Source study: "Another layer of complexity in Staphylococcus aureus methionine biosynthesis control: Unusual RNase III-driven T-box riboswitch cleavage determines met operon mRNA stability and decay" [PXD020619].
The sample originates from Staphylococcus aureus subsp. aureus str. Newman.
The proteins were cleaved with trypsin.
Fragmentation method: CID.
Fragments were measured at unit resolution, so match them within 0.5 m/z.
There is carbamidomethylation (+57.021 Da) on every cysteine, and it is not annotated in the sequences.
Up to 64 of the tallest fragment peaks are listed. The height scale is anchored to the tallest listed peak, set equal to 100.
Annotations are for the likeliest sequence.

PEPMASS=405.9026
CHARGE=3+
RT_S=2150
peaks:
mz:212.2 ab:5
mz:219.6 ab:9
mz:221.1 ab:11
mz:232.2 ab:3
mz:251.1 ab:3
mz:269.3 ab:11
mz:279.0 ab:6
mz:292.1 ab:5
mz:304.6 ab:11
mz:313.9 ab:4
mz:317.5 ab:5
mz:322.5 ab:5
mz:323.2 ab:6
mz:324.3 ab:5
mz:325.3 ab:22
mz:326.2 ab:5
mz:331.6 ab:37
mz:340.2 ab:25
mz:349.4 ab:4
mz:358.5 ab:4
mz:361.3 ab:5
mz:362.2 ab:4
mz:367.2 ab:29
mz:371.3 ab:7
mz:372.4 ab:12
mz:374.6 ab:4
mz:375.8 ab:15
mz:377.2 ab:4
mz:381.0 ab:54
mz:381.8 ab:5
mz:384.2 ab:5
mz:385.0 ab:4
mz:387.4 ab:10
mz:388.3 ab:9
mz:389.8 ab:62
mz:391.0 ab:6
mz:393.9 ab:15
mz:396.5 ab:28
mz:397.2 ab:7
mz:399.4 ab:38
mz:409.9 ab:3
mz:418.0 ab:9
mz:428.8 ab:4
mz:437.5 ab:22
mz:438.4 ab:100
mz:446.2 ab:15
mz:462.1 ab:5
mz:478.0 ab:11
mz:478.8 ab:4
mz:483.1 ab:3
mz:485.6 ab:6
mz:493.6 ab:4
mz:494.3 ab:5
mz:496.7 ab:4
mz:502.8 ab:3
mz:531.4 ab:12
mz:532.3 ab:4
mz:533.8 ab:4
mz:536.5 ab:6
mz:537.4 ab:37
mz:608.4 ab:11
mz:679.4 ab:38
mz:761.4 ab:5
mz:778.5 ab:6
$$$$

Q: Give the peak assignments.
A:
- y_2 +GK(+8.01), 212.2
- y_3 +I, 325.3
- y_4 +L, 438.4
- y_4^2, 219.6
- y_5 +V, 537.4
- y_5^2, 269.3
- y_6 +A, 608.4
- b_2 +LH, 251.1
- b_6, 679.4
- b_6^2, 340.2
- b_7 +V, 778.5
- b_7^2, 389.8
- b_8^2 +L, 446.2
- b_9^2 +I, 502.8
- b_10^2 +G, 531.4
- b_5^2 or y_6^2, 304.6

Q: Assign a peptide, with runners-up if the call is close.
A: LHNENAVLIGK(+8.01) [99%]

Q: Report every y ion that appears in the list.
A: y2, y3, y4, y5 and y6.